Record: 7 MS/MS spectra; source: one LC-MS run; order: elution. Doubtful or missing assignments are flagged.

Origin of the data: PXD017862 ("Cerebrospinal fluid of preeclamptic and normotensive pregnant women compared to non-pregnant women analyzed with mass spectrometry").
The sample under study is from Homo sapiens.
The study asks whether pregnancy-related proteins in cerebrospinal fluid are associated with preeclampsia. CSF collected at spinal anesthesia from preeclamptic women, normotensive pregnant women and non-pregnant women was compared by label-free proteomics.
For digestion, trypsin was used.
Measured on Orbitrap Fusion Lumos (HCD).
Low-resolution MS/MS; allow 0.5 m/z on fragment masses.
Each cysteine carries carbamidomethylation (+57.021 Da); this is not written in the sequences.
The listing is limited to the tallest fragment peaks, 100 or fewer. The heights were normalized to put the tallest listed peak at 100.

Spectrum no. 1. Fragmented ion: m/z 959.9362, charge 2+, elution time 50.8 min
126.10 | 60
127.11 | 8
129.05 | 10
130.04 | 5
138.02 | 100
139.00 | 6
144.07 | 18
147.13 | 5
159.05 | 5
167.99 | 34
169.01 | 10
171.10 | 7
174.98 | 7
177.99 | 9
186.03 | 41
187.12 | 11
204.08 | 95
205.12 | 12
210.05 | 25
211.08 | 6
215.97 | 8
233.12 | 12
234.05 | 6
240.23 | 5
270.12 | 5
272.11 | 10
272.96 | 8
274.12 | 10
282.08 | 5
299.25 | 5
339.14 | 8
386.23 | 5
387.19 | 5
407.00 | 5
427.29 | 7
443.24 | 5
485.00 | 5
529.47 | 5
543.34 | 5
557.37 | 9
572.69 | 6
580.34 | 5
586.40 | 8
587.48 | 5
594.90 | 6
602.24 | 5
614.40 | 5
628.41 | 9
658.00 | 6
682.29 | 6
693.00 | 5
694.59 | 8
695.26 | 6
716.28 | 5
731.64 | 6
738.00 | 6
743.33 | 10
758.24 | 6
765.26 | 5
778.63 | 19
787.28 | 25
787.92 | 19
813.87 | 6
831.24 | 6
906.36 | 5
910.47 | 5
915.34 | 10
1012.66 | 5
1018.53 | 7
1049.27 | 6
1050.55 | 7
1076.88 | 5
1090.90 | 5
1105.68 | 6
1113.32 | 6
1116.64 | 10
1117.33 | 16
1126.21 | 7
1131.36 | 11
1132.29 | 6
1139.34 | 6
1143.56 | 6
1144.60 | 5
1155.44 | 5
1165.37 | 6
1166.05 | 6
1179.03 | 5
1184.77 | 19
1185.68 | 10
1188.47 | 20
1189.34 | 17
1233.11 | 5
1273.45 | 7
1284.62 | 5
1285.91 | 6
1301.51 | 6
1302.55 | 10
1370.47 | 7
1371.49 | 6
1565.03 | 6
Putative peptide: YPGPQAEGDSEGLSQGLVD, 90%
Protein match: Chromogranin-A (CHGA, P10645)
Protein's organism: Homo sapiens
Fragment ions:
  543.34 b5
  614.40 b6
  743.33 b7
  915.34 b9
  1131.36 b11
  1188.47 b12
  1301.51 b13
  1370.47 b14-H2O
  387.19 a4
  233.12 y2 or a2
  1132.29 b11 13C
  1189.34 b12 13C

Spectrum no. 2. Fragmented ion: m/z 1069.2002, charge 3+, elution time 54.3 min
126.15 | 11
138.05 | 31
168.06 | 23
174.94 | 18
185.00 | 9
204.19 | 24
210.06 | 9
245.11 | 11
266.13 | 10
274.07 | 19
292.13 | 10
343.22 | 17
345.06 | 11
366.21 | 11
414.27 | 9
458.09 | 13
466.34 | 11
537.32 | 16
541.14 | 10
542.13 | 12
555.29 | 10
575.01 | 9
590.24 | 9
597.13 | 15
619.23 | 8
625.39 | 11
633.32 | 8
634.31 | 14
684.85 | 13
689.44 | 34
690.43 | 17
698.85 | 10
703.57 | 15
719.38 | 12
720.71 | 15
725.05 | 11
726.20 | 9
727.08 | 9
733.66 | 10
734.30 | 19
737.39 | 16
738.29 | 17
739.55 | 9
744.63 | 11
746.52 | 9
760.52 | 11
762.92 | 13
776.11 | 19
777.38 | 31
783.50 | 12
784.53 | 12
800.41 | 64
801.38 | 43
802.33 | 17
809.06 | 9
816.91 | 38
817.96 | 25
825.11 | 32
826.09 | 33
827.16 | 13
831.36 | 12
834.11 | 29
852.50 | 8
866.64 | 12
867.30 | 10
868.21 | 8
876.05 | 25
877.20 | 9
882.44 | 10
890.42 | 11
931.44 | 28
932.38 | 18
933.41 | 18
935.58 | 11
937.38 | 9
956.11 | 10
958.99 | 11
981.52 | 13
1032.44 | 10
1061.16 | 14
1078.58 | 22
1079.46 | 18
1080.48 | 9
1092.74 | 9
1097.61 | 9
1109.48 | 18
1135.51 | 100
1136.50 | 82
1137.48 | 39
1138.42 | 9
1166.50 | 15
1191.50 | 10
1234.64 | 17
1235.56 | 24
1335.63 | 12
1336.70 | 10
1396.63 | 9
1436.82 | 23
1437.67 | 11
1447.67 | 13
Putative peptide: HQGTITVNEEGTQ[+0.9840]ATTVTTVGFMPLSTQVR as its M+1 isotope, 90%
Protein match: Heparin cofactor 2 (SERPIND1, P05546)
Protein's organism: Homo sapiens
Fragment ions:
  174.94 y1
  274.07 y2
  138.05 y2 2+
  590.24 y5
  800.41 y7
  931.44 y8
  466.34 y8 2+
  1078.58 y9
  1135.51 y10
  1234.64 y11
  1335.63 y12
  1436.82 y13
  266.13 b2
  537.32 b5
  737.39 b7
  1109.48 b10
  555.29 b10 2+
  1166.50 b11
  634.31 b12 2+
  1396.63 b13
  698.85 b13 2+
  734.30 b14 2+
  935.58 b18 2+
  876.05 b17-H2O 2+
  801.38 y7 13C
  932.38 y8 13C
  1079.46 y9 13C
  1136.50 y10 13C
  1336.70 y12 13C
  1437.67 y13 13C

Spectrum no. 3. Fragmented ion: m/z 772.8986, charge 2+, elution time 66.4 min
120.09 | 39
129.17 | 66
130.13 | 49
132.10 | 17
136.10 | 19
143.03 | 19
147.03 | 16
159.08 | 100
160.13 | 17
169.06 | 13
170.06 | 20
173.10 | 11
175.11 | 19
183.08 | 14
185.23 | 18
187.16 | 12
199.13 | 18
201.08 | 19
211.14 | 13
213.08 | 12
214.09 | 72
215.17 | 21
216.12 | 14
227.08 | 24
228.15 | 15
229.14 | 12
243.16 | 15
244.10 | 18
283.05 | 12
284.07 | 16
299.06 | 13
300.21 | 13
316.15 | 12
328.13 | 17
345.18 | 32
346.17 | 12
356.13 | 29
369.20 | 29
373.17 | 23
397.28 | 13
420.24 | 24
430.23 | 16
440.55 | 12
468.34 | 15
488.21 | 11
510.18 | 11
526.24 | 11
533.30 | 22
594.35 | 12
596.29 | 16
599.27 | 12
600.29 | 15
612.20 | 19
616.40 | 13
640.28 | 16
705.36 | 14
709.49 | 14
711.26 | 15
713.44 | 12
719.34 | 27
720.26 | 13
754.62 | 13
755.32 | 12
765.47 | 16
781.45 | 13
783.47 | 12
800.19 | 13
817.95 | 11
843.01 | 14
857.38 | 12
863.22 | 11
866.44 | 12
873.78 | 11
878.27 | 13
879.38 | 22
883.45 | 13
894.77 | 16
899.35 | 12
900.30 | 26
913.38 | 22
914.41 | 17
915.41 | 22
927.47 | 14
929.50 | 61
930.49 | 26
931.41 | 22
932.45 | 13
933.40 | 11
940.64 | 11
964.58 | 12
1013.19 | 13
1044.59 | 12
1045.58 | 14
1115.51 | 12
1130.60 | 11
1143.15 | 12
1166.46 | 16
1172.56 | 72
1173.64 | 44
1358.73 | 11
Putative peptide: WWGGQ[+0.9840]PLWITATK, 90%
Protein match: Autotaxin (ENPP2, Q13822)
Protein's organism: Homo sapiens
Fragment ions:
  147.03 y1
  420.24 y4
  533.30 y5
  719.34 y6
  929.50 y8
  1115.51 y10
  1172.56 y11
  1358.73 y12
  373.17 b2
  430.23 b3
  129.17 y1-H2O
  599.27 b5-NH3
  345.18 a2
  720.26 y6 13C
  930.49 y8 13C
  1173.64 y11 13C

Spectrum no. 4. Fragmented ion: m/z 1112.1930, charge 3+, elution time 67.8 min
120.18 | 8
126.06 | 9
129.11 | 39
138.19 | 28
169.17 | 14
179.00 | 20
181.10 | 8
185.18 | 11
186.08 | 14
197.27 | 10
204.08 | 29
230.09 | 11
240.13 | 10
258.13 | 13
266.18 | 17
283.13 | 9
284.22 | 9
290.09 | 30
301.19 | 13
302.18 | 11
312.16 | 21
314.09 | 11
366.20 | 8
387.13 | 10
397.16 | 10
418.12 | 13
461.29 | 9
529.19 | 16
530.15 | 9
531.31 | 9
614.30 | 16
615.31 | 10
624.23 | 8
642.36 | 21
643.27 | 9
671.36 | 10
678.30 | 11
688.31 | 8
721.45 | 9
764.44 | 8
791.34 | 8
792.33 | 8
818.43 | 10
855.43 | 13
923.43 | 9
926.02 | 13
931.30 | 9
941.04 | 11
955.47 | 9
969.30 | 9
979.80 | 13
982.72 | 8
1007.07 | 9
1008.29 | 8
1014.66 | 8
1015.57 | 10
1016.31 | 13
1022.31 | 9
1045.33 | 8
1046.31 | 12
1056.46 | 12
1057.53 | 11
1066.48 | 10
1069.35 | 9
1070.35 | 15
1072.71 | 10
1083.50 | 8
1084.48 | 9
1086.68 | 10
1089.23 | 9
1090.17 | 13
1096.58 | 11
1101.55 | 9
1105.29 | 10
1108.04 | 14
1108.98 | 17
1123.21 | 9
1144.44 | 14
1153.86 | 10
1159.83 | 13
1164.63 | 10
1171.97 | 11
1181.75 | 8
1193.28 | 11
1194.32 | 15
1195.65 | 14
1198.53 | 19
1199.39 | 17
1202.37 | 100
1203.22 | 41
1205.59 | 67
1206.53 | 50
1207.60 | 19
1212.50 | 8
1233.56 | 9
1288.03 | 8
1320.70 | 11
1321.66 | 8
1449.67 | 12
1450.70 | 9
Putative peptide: CQ[+0.9840]PVDCGIPESIENGKVEDPESTLFGSVIR as its M+1 isotope, 80% / CQ[+0.9840]PVDCGIPESIEN[+0.9840]GKVEDPESTLFGSVIR, 5%
Protein match: Complement C1s subcomponent (C1S, P09871)
Protein's organism: Homo sapiens
Fragment ions, taking the likeliest candidate:
  678.30 y6
  791.34 y7
  1205.59 y11
  1320.70 y12
  1449.67 y13
  1089.23 y20 2+
  1153.86 y21 2+
  1202.37 y22 2+
  290.09 b2
  818.43 b7
  931.30 b8
  387.13 b3 or y3
  120.18 Imm-F
  1206.53 y11 13C
  1321.66 y12 13C
  1450.70 y13 13C

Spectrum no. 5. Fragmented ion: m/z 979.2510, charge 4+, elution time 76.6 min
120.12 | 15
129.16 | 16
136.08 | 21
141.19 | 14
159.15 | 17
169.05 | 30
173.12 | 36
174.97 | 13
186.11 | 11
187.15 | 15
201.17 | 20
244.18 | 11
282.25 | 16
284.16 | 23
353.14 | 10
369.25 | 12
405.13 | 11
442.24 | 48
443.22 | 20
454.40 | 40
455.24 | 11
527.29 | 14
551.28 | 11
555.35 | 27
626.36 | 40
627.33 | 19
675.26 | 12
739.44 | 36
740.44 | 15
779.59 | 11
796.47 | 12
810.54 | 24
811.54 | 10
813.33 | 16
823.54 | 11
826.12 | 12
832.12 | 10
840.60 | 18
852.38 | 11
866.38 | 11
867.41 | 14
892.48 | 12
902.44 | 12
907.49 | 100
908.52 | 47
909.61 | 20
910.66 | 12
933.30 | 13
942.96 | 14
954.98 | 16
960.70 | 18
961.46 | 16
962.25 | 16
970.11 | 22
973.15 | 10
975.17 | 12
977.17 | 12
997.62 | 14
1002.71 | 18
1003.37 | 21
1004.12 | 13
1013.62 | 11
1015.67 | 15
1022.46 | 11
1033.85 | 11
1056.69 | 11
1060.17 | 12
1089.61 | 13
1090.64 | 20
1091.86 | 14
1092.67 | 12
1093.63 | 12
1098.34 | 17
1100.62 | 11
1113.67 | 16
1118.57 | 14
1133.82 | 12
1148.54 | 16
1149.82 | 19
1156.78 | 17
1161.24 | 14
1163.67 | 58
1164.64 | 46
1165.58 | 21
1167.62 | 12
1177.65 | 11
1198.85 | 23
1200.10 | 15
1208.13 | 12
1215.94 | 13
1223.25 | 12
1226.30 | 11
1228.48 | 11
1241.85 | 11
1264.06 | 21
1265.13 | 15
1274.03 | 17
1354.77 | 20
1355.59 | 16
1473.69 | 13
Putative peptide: TVGSEVQDSHSTSYPSLLSHLTSMYLNAPALALPVAR as its M+1 isotope, 55% / TVGSEVQDSHSTSYPSLLSHLTSMYLN[+0.9840]APALALPVAR, 20% / none of these, 25%
Fragment ions, taking the likeliest candidate:
  174.97 y1
  442.24 y4
  555.35 y5
  626.36 y6
  739.44 y7
  810.54 y8
  907.49 y9
  454.40 y9 2+
  1092.67 y11
  201.17 b2
  1228.48 b12
  1113.67 b21 2+
  1354.77 b25 2+
  1022.46 b10-H2O
  173.12 a2
  136.08 Imm-Y
  627.33 y6 13C
  740.44 y7 13C
  811.54 y8 13C
  908.52 y9 13C

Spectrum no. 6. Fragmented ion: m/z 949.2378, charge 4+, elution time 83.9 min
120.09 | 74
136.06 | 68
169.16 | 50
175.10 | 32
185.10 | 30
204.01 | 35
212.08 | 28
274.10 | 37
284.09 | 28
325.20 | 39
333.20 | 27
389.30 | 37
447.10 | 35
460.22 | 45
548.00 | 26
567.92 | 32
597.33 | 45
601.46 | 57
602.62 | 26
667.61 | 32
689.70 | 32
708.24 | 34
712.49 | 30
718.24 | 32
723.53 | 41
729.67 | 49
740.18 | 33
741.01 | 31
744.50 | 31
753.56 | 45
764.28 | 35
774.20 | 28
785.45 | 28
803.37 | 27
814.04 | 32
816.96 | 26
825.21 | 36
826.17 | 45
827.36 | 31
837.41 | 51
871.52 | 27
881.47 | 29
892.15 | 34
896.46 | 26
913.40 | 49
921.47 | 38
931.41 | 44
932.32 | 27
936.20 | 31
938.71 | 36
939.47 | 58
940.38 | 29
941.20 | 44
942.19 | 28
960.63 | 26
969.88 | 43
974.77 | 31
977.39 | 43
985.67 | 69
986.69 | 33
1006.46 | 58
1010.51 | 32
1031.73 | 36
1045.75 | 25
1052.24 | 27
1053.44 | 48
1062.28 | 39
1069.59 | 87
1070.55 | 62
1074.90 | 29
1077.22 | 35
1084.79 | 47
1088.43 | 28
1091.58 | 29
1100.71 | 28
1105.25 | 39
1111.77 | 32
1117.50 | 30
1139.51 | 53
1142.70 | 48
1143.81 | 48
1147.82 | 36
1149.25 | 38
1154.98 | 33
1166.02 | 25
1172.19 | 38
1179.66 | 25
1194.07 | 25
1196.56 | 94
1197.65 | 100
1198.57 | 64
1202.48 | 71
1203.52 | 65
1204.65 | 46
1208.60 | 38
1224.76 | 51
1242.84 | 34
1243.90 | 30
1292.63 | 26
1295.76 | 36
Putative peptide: YSLTYIYTGLSKHVEDVPAFQALGSLNDLQFFR as its M+1 isotope, 90%
Protein match: Zinc-alpha-2-glycoprotein (AZGP1, P25311)
Protein's organism: Homo sapiens
Fragment ions:
  175.10 y1
  597.33 y4
  825.21 y6
  939.47 y7
  1139.51 y9
  1196.56 y10
  1202.48 y21 2+
  814.04 b14 2+
  936.20 b16 2+
  985.67 b17 2+
  1069.59 b19 2+
  1242.84 b22 2+
  1179.66 y10-NH3
  1292.63 y11-NH3
  120.09 Imm-F
  136.06 Imm-Y
  940.38 y7 13C

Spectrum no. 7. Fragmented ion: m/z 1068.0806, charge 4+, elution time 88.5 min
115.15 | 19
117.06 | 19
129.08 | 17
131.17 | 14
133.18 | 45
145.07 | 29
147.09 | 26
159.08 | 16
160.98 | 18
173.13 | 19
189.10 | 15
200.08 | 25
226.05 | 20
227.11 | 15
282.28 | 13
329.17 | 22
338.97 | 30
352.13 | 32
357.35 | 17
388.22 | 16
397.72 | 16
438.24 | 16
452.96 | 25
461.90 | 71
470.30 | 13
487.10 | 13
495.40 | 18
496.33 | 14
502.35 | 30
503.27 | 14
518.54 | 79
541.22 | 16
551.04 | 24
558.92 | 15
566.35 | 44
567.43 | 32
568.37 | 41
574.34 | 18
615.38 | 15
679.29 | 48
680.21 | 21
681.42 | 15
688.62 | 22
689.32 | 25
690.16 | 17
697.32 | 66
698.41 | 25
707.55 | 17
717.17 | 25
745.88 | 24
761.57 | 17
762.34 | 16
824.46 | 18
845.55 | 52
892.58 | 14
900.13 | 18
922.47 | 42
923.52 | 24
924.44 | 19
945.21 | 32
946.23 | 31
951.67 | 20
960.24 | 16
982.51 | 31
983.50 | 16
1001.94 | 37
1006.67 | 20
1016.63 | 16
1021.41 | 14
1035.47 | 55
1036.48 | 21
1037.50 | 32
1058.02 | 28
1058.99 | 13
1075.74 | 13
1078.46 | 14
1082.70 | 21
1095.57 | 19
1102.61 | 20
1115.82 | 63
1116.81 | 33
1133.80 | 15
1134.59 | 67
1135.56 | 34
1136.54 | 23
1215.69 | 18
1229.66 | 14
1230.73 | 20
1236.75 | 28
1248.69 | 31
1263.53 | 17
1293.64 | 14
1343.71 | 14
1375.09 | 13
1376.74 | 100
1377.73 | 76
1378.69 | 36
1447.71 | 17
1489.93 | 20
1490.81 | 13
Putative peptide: TIHLTMPQLVLQGSYDLQDLLAQAELPAILHTELNLQK as its M+1 isotope, 85% / none of these, 15%
Protein match: Angiotensinogen (AGT, P01019)
Protein's organism: Homo sapiens
Fragment ions:
  147.09 y1
  388.22 y3
  502.35 y4
  615.38 y5
  982.51 y8
  1095.57 y9
  1376.74 y12
  1489.93 y13
  945.21 y17 2+
  1058.02 y19 2+
  1115.82 y20 2+
  1293.64 y23 2+
  1447.71 y26 2+
  352.13 b3
  566.35 b5
  697.32 b6
  397.72 b7 2+
  922.47 b8
  461.90 b8 2+
  1035.47 b9
  518.54 b9 2+
  1134.59 b10
  129.08 y1-H2O
  679.29 b6-H2O
  1229.66 b11-H2O
  845.55 y7 or y15 2+
  680.21 b6-H2O 13C
  698.41 b6 13C
  923.52 b8 13C
  983.50 y8 13C
  1036.48 b9 13C
  1135.56 b10 13C
  1377.73 y12 13C
  1490.81 y13 13C